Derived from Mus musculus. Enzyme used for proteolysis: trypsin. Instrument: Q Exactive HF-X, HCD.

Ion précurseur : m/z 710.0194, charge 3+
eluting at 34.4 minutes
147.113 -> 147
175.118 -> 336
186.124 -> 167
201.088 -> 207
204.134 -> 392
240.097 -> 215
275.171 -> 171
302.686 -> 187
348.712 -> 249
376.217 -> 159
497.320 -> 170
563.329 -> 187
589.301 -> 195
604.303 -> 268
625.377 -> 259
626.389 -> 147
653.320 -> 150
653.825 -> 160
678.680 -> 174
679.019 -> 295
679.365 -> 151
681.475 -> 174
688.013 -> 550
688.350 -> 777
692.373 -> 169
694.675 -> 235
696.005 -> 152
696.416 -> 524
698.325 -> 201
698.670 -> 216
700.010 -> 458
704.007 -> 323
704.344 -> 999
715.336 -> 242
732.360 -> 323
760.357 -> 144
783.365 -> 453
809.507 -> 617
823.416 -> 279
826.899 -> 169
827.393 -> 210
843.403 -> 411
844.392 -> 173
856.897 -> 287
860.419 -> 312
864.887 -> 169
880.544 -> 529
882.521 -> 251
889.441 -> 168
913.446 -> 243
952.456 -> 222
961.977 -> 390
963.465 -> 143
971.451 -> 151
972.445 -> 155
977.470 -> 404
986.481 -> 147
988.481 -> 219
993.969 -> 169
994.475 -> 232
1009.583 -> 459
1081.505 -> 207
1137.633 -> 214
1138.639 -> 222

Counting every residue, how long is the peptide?
It contains 16 residues.

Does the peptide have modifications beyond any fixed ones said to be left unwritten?
No modification to report.

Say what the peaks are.
y1 (175.118), b4²⁺ (302.686), y4 (563.329), b10²⁺ (653.320), b10²⁺ M+1 (653.825), y5 (692.373), parent-H2O³⁺ (704.007), parent-NH3³⁺ (704.344), b12²⁺ (783.365), y6 (823.416), y13²⁺ (826.899), y13²⁺ M+1 (827.393), b13²⁺ (856.897), b14²⁺ (913.446), y7 (952.456), b15²⁺ (977.470), y8 (1081.505)

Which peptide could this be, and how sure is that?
{"YRRKPMSQEEMEFIQR": "high"}
Apparently also in the isolation window: VRLQQALAEQQQQNNTAGK [z=3] - y1 (147.113), y2 (204.134), y3 (275.171), y4 (376.217), b4 (497.320), y6 (604.303), b5 (625.377), b6 (696.416), y7 (732.360), y8 (860.419), y9 (988.481), b9 (1009.583), b10 (1137.633)